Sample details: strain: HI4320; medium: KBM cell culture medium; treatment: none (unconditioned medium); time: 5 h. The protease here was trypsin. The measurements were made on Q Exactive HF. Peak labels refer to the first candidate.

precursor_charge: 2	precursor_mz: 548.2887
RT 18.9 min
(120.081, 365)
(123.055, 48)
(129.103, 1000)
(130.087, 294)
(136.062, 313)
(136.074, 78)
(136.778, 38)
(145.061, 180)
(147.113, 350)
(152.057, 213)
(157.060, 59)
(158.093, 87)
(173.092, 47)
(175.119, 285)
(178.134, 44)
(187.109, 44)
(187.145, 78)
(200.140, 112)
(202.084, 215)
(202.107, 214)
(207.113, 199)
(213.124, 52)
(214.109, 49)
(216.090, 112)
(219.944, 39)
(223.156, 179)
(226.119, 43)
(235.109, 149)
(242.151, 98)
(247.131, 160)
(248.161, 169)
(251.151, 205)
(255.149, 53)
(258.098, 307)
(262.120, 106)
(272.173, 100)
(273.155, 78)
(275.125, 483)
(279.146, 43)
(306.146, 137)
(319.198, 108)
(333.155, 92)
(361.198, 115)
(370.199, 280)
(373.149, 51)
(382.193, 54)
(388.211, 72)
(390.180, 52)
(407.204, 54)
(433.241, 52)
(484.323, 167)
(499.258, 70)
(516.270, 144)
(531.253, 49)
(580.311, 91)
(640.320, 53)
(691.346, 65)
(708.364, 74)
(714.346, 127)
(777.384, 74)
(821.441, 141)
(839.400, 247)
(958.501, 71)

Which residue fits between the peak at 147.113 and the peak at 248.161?
A difference of 101.048 is observed; it matches threonine (T), residue mass 101.048.

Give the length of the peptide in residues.
It contains 9 residues.

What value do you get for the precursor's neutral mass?
1094.563 Da. Working: subtract the proton mass 1.00728 from the m/z, then multiply by 2.

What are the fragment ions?
120.08 (imm F); 129.10 (y1-H2O); 130.09 (y1-NH3); 147.11 (y1); 247.13 (a2); 248.16 (y2); 275.13 (b2); 319.20 (y3); 333.16 (int(FNA)); 370.20 (b3-H2O); 388.21 (b3); 390.18 (int(QFN)); 433.24 (y4); 516.27 (b4); 580.31 (y5); 691.35 (y6-NH3); 708.36 (y6); 777.38 (b6); 821.44 (y7); 958.50 (y8)

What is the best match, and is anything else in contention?
1) HHLQFNATK (prob. 0.99)

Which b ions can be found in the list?
b2, b3, b4 and b6.

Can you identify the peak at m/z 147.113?
m/z 147.113, ion y1, the last residue (K), charge 1+.

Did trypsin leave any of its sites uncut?
The peptide contains none.

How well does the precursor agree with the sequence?
The theoretical value, m/z 548.2883, yields a relative error of +0.7 ppm.